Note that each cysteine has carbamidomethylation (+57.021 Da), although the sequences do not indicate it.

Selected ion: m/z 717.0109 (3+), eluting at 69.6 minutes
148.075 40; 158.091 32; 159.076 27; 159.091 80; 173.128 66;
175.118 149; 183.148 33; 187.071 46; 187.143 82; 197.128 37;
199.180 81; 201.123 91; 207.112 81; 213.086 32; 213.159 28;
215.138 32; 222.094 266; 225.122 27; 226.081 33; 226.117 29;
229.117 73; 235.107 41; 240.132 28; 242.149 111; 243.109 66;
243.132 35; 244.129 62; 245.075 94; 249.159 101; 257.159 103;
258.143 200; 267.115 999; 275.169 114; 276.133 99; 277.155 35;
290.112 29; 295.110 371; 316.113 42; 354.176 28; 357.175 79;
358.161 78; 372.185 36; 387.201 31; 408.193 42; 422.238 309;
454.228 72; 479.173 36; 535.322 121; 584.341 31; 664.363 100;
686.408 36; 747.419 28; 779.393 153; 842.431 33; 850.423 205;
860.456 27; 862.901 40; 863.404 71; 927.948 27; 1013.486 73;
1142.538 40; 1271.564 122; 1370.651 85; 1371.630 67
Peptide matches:
1. MYIQDKVEEYADEIFQK, confident
Modified residues: none; Elemental formula: C97H145N21O32S; Theoretical neutral mass: 2148.0085 Da; Explained intensity: 75%; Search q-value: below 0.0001; Measured neutral mass: 2148.011 Da; Residues whose order the peaks leave open: M1-Y2, Q4-K6, Q16-K17
Marked peaks:
* 159.08 = int(AD-CO)
* 187.07 = int(AD)
* 201.12 = int(VE-CO)
* 207.11 = int(YA-CO)
* 215.14 = int(EI-CO)
* 225.12 = int(EI-H2O)
* 229.12 = int(VE)
* 235.11 = int(YA)
* 242.15 = int(IQ)
* 243.13 = int(EI)
* 244.13 = int(DK)
* 245.08 = int(DE)
* 249.16 = int(YI-CO)
* 257.16 = y2-H2O
* 258.14 = y2-NH3
* 267.12 = a2
* 275.17 = y2
* 276.13 = int(FQ)
* 277.16 = int(YI)
* 295.11 = b2
* 316.11 = int(ADE)
* 357.18 = int(IQD)
* 358.16 = int(VEE)
* 372.19 = int(QDK)
* 408.19 = b3
* 422.24 = y3
* 479.17 = int(EYAD)
* 535.32 = y4
* 664.36 = y5
* 779.39 = y6
* 850.42 = y7
* 862.90 = y14-NH3^2
* 863.40 = y14-NH3^2 13C
* 927.95 = y15^2
* 1013.49 = y8
* 1142.54 = y9
* 1271.56 = y10
* 1370.65 = y11

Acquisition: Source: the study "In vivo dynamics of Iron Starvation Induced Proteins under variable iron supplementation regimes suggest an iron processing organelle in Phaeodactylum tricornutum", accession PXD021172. The analysed material came from Phaeodactylum tricornutum. Recorded for this sample: material: cells. Enzyme: trypsin. Analysis was carried out on Q Exactive Plus.